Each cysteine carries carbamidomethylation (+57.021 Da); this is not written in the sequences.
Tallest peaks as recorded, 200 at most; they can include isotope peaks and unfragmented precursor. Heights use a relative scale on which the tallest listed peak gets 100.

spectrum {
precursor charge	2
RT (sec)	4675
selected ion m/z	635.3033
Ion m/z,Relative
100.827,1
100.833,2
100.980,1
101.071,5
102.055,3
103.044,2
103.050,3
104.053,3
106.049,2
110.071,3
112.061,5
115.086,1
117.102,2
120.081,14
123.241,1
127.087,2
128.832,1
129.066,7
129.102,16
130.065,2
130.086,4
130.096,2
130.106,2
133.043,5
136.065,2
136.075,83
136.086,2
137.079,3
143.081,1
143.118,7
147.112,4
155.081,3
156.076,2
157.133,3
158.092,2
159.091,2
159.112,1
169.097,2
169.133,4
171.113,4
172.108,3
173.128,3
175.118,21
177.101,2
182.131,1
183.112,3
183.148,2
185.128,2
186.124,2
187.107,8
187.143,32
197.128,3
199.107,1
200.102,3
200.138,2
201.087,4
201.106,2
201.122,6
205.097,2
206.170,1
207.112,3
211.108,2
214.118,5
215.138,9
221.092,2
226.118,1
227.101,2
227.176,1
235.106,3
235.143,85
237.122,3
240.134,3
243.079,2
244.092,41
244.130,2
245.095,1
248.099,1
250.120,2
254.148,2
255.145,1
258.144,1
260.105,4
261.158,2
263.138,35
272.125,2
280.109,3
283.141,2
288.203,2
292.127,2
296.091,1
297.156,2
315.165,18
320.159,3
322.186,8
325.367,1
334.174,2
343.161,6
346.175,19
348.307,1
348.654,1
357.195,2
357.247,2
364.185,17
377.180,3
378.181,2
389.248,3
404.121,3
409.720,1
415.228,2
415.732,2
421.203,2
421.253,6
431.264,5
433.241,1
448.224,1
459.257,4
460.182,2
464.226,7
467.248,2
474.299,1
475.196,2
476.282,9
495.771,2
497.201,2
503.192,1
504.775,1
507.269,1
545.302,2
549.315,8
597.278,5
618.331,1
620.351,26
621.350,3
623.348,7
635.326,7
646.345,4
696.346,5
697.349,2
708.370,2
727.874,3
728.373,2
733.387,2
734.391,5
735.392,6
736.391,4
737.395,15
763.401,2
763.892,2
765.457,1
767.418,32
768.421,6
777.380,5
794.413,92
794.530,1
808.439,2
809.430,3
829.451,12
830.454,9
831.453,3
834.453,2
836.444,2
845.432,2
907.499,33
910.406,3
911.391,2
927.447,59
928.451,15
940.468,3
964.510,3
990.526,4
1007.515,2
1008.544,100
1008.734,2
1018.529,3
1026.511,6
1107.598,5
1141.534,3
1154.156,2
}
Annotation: 927.447 y7 | 244.092 b3 | 767.418 y6 | 620.351 y5 | 175.118 y1 | 315.165 a4 | 928.451 y7 M+1 | 120.081 imm(F) | 322.186 y2 | 549.315 y4 | 129.066 b2 | 464.226 y7 2+ | 768.421 y6 M+1 | 1026.511 y8 | 343.161 b4 | 421.253 y3 | 133.043 imm(C(cam)) | 101.071 a2 | 1141.534 y9 | 621.350 y5 M+1 | 272.125 int(GDV) | 158.092 y1-NH3 | 475.196 a5 | 503.192 b5 | 245.095 b3 M+1
Plausible peptides:
* AGDVCFAQVFR - confident, 99%
Formula: C56H84N16O16S | Calculated mass: 1268.5972 Da | Share of listed intensity explained: 25% | Bonds covered: 9 of 10 | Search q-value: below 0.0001 | Precursor neutral mass: 1268.592 Da
Probably mixed in: YVTIGNFSTLR/2 at m/z 635.84, with 263.138 b2 | 288.203 y2 | 364.185 b3 | 389.248 y3 | 476.282 y4 | 623.348 y5 | 737.395 y6 | 794.413 y7 | 907.499 y8 | 1008.544 y9

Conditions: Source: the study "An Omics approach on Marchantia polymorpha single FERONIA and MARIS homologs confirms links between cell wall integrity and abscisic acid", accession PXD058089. Sampled organism(s): Marchantia polymorpha. Conditions of this sample: run type: fraction series; material: thallus with rhizoids; pooled conditions: Tak-1, Tak-2, Mpfer-1, Mpmri-1; extract: strong cation exchange fractionation; fraction: SCX fraction 8. Enzyme used for proteolysis: trypsin. Setup: Q Exactive Plus, HCD.